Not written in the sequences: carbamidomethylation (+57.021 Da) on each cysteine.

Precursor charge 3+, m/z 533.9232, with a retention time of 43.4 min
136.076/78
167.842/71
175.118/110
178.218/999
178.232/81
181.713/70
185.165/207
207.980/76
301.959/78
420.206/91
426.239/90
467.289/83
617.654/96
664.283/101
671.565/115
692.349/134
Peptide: SELNK[+114.0429]HIEDGMGR
Confidence: very likely
Next best: none found
Calculated monoisotopic mass: 1598.7471 Da
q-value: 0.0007
Source protein: Mitofusin-1 (MFN1, Q8IWA4)
Protein positions: 443-455
Species: Homo sapiens
Observed mass: 1598.748 Da
Residues the ladder does not order: S1-E2, L3-I7, E8-D9, G10-G12
Ions assigned:
136.076/78 "?"
167.842/71 "?"
175.118/110 "y1"
178.218/999 "?"
178.232/81 "?"
181.713/70 "?"
185.165/207 "?"
207.980/76 "?"
301.959/78 "?"
420.206/91 "y4"
426.239/90 "?"
467.289/83 "?"
617.654/96 "?"
664.283/101 "y6"
671.565/115 "?"
692.349/134 "y11^2+"

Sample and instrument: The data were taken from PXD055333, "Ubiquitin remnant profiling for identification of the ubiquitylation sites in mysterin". In terms of species, the sample is from Homo sapiens. Sample conditions: strain: HEK293T; material: cells; genotype: mysterin RING finger mutant (H4014N) overexpression; extract: K-ε-GG ubiquitin remnant peptide enrichment. Protease for the digest: trypsin. Acquired on Orbitrap Fusion Lumos with HCD.